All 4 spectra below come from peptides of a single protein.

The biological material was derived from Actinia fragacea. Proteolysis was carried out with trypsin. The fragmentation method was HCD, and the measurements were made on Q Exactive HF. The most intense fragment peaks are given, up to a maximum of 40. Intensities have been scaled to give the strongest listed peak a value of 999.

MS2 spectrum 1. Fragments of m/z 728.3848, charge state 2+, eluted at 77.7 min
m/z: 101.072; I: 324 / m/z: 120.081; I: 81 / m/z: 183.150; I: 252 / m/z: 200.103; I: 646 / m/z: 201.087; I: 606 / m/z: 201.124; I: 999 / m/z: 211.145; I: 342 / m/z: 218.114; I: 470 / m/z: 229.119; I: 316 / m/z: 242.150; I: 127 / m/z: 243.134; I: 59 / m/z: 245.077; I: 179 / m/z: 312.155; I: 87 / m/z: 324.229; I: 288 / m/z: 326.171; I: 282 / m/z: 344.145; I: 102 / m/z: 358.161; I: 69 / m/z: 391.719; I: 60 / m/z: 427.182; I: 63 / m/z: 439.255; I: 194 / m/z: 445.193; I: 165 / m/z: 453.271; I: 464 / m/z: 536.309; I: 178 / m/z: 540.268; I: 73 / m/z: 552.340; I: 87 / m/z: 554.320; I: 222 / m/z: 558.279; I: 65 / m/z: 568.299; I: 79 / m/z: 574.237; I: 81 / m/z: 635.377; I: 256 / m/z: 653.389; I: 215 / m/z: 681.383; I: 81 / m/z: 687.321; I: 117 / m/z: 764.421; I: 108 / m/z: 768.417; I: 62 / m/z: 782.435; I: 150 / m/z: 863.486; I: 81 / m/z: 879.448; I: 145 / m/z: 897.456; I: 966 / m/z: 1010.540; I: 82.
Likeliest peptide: DIPILETVEDIQA
Estimated confidence: secure, 99%
Not ruled out: none
Identified fragments:
218.114 y(2) +QA
229.119 b(2) +DI
326.171 b(3) +P
439.255 b(4) +I
552.340 b(5) +L
681.383 b(6) +E
782.435 b(7) +T
1010.540 b(9) +VE
200.103 y(2)-H2O
201.087 y(2)-NH3
764.421 b(7)-H2O
863.486 b(8)-H2O
201.124 a(2)
653.389 a(6)
324.229 internal IPI
344.145 internal VED
358.161 internal EDI
445.193 internal TVED
453.271 internal PILE
554.320 internal PILET
101.072 Q immonium

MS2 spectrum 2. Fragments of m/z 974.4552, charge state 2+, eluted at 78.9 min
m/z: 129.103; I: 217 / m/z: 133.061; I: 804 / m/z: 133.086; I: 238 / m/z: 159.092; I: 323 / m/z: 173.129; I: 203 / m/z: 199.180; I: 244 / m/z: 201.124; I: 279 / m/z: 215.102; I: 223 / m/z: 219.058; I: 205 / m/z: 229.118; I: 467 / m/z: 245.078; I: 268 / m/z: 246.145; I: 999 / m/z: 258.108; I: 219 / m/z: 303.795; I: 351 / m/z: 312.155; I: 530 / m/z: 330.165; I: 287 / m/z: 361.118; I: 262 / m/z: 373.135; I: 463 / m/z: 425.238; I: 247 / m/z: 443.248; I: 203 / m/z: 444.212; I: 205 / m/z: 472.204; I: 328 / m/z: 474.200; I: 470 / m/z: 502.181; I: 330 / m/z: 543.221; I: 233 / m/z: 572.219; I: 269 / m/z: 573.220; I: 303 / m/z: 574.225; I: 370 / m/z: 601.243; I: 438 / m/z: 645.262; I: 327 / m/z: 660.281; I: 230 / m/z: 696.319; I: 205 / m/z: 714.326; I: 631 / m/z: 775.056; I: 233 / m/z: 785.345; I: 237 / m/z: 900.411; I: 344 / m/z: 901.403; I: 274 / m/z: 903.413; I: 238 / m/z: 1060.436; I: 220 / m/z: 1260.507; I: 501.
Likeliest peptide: GAEDVELWC(cam)AEIESLLN
Estimated confidence: secure, 99%
Not ruled out: none
Identified fragments:
133.061 y(1) +N
246.145 y(2) +L
258.108 b(3) +GAE
373.135 b(4) +D
472.204 b(5) +V
601.243 b(6) +E
714.326 b(7) +L
900.411 b(8) +W
1060.436 b(9) +C(cam)
1260.507 b(11) +AE
229.118 y(2)-NH3
696.319 b(7)-H2O
444.212 a(5)
173.129 internal SL-CO
201.124 internal SL
215.102 internal DV
245.078 internal ED
312.155 internal IES-H2O
330.165 internal IES
361.118 internal C(cam)AE
443.248 internal IESL
474.200 internal C(cam)AEI
159.092 W immonium

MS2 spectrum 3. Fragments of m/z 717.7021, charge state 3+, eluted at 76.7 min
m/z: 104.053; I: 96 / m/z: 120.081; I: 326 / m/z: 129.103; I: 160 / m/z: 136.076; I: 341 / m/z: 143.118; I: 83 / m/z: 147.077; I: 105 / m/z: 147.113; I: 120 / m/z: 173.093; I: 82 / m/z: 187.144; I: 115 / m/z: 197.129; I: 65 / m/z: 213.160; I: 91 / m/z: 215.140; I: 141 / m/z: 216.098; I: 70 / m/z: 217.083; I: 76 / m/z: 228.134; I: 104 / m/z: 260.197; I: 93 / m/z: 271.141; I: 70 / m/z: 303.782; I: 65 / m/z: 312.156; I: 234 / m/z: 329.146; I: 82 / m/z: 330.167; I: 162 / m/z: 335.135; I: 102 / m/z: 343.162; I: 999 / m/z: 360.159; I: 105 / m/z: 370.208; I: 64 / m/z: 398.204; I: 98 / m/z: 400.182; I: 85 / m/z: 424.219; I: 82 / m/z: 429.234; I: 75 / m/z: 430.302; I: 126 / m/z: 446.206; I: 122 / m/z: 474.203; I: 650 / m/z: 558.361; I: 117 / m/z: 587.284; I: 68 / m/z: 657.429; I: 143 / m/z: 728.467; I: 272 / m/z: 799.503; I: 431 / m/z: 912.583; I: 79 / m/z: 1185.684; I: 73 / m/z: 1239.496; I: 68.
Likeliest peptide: N(deam)TLVGSDDYGDTLAAVQGLLK
Estimated confidence: probable, 95%
Not ruled out: none
Identified fragments:
147.113 y(1) +K
260.197 y(2) +L
187.144 y(3)++ +L
430.302 y(4) +G
558.361 y(5) +Q
657.429 y(6) +V
728.467 y(7) +A
799.503 y(8) +A
912.583 y(9) +L
1185.684 y(12) +GDT
217.083 b(2) +N(deam)T
330.167 b(3) +L
429.234 b(4) +V
1239.496 b(12)
129.103 y(1)-H2O
312.156 b(3)-H2O
370.208 internal AAVQ
136.076 Y immonium

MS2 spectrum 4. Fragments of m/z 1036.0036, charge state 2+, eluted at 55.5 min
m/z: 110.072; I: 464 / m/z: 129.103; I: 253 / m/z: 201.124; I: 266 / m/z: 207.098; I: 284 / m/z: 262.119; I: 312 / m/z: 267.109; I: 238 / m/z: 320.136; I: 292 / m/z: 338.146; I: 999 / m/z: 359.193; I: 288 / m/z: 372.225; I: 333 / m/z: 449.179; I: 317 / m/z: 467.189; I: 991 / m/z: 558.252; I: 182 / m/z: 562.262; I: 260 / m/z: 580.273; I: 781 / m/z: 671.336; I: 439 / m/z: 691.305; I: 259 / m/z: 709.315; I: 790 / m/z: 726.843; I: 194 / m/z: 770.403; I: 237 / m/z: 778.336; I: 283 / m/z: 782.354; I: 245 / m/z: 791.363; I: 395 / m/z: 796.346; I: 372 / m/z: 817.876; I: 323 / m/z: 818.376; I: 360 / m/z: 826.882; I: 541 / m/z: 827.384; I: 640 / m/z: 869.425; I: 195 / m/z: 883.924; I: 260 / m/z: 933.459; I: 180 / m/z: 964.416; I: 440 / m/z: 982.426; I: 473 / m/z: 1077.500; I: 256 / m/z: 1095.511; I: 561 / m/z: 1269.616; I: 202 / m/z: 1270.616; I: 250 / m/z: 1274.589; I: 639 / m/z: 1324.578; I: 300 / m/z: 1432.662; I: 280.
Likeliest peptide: EAHELESWINDKEAIVTS
Estimated confidence: secure, 99%
Not ruled out: none
Identified fragments:
207.098 y(2) +TS
338.146 b(3) +EAH
467.189 b(4) +E
580.273 b(5) +L
709.315 b(6) +E
796.346 b(7) +S
982.426 b(8) +W
1095.511 b(9) +I
1324.578 b(11) +ND
726.843 b(12)++ +K
791.363 b(13)++ +E
826.882 b(14)++ +A
320.136 b(3)-H2O
449.179 b(4)-H2O
562.262 b(5)-H2O
691.305 b(6)-H2O
778.336 b(7)-H2O
964.416 b(8)-H2O
1077.500 b(9)-H2O
782.354 b(13)-H2O++
817.876 b(14)-H2O++
818.376 b(14)-NH3++
201.124 internal VT
267.109 internal HE
110.072 H immonium
827.384 b(14)++ M+1

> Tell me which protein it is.
Spectrin alpha chain, non-erythrocytic 1-like (LOC116308157, A0A6P8J9G7, Actinia tenebrosa).